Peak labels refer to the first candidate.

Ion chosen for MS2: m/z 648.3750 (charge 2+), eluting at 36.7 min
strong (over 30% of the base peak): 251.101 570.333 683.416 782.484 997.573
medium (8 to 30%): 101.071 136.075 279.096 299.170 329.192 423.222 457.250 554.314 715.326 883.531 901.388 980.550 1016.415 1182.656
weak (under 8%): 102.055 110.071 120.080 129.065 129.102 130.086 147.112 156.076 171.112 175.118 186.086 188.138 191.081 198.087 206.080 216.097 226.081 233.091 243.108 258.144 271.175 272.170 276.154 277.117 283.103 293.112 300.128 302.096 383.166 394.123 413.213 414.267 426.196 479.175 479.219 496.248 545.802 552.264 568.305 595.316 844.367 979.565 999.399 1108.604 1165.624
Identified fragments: {"175.118": "y1 +R", "272.170": "y2 +P", "329.192": "y3 +G", "457.250": "y4 +Q", "570.333": "y5 +L", "683.416": "y6 +L", "782.484": "y7 +V", "883.531": "y8 +T", "997.573": "y9 +N", "1182.656": "y11 +GQ", "171.112": "b2 +LG", "299.170": "b3 +Q", "413.213": "b4 +N", "979.565": "y9-H2O", "980.550": "y9-NH3", "1108.604": "y10-NH3", "554.314": "y10-H2O++", "1165.624": "y11-NH3", "496.248": "b5-H2O", "595.316": "b6-H2O", "271.175": "a3", "186.086": "int. GQ", "198.087": "int. NT-H2O", "216.097": "int. NT", "243.108": "int. QN", "300.128": "int. GQN", "101.071": "imm. Q"}
First choice: LGQNTVLLQGPR
Match confidence: high, 99%
Could also be: none in contention
Modifications: none | Formula: C56H98N18O17 | Calculated mass: 1294.7357 Da | Error: -0.2 ppm | Share of listed intensity explained: 53% | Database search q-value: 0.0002 | From protein: 60S ribosomal protein L18-like (LOC116304908, A0A6P8IWZ8) | Protein positions: 132-143 | Order taken from the database: none

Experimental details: The sample is from Actinia fragacea. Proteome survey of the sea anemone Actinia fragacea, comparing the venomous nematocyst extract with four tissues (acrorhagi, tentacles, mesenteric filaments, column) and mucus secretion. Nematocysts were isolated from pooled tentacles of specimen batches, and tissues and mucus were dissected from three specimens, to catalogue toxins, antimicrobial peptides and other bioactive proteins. Conditions of this sample: extract: SDT buffer protein extract, trypsin digest. Protease used: trypsin. The data come from Q Exactive HF.